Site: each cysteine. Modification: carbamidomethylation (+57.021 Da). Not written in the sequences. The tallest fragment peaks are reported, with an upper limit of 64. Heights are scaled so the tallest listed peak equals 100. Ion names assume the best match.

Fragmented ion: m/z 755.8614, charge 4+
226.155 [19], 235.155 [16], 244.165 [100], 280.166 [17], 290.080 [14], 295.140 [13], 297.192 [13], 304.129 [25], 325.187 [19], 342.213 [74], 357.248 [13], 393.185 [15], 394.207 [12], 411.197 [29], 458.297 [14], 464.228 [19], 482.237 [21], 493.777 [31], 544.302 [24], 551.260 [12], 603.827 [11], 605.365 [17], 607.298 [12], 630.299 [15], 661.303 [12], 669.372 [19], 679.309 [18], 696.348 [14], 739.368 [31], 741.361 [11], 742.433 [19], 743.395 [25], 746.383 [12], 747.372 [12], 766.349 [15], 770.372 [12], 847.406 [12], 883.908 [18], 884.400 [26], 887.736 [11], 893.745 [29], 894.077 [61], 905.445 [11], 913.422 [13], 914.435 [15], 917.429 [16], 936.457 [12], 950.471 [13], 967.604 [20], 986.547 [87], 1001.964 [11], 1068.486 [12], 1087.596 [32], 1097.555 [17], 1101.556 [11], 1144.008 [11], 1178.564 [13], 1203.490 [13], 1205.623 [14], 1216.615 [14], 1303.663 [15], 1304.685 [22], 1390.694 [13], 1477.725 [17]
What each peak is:
mz,ion
226.155,y2-H2O
244.165,y2
290.080,internal CE
325.187,b3-NH3
342.213,b3
357.248,y3
393.185,internal PSAH
394.207,b8-H2O(2+)
458.297,y4
464.228,internal PSAHA
493.777,y8(2+)
544.302,y9(2+)
551.260,internal PSAHAS
605.365,y5
630.299,internal PFHFT
739.368,y13(2+)
742.433,y6
883.908,y15(2+)
893.745,y24(3+)
894.077,y24(3+) isotope
936.457,y25(3+)
986.547,y8
1087.596,y9
1144.008,y20(2+)
1216.615,y10
1303.663,y11
1390.694,y12
1477.725,y13
Hits:
#1 (+43.01)-LGKPSAHASQSFCESSSETPFHFTLPK (99%)
Elemental formula: C133H198N36O43S
Bond coverage: 15 of 26
Source protein: TP53-binding protein 1 (TP53BP1, Q12888)
Residues: 884-910
Organism: Homo sapiens
Measured neutral mass: 3019.416 Da

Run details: The sample analysed here came from Homo sapiens. Experimental condition: strain: LoVo. Proteins were digested with trypsin. Peptide fragmentation: HCD.